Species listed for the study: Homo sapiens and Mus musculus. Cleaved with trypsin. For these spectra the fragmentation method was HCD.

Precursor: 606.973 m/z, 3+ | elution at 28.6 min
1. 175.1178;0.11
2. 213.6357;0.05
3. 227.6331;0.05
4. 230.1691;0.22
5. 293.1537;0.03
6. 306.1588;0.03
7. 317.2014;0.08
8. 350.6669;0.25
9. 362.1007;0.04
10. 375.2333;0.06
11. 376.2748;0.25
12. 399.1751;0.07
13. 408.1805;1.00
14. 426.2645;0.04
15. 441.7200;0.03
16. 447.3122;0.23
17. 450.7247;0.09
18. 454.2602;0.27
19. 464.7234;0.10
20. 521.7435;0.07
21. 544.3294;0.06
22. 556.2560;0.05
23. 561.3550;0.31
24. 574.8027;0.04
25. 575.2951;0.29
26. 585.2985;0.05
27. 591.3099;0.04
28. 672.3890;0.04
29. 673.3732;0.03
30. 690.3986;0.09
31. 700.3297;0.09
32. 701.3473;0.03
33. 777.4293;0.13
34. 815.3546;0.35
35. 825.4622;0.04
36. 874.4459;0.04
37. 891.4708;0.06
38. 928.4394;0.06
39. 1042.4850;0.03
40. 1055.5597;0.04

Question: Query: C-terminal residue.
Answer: Lysine, symbol K.

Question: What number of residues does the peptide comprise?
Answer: The peptide is 12 residues long.

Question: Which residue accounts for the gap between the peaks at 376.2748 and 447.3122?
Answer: The residue mass of alanine (A) is 71.0371, which matches the gap of 71.0374.

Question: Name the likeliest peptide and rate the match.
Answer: [+229.1629]-SHMDDLNSENAK[+229.1629], 99%

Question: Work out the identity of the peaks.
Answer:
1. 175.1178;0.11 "?"
2. 213.6357;0.05 "?"
3. 227.6331;0.05 "b2++"
4. 230.1691;0.22 "whole tag"
5. 293.1537;0.03 "b3++"
6. 306.1588;0.03 "?"
7. 317.2014;0.08 "b1+"
8. 350.6669;0.25 "b4++"
9. 362.1007;0.04 "internal MDD"
10. 375.2333;0.06 "?"
11. 376.2748;0.25 "y1+"
12. 399.1751;0.07 "b5-H2O++"
13. 408.1805;1.00 "b5++"
14. 426.2645;0.04 "a2+"
15. 441.7200;0.03 "?"
16. 447.3122;0.23 "y2+"
17. 450.7247;0.09 "?"
18. 454.2602;0.27 "b2+"
19. 464.7234;0.10 "b6++"
20. 521.7435;0.07 "b7++"
21. 544.3294;0.06 "y3-NH3+"
22. 556.2560;0.05 "b8-H2O++"
23. 561.3550;0.31 "y3+"
24. 574.8027;0.04 "?"
25. 575.2951;0.29 "?"
26. 585.2985;0.05 "b3+"
27. 591.3099;0.04 "?"
28. 672.3890;0.04 "y4-H2O+"
29. 673.3732;0.03 "y4-NH3+"
30. 690.3986;0.09 "y4+"
31. 700.3297;0.09 "b4+"
32. 701.3473;0.03 "?"
33. 777.4293;0.13 "y5+"
34. 815.3546;0.35 "b5+"
35. 825.4622;0.04 "?"
36. 874.4459;0.04 "y6-NH3+"
37. 891.4708;0.06 "y6+"
38. 928.4394;0.06 "b6+"
39. 1042.4850;0.03 "b7+"
40. 1055.5597;0.04 "?"

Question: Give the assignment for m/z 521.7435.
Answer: For m/z 521.7435, the assignment is b7++: the first 7 residues (SHMDDLN), charge 2+.

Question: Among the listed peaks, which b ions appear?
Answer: b1, b2, b3, b4, b5, b6 and b7.

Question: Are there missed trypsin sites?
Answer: No.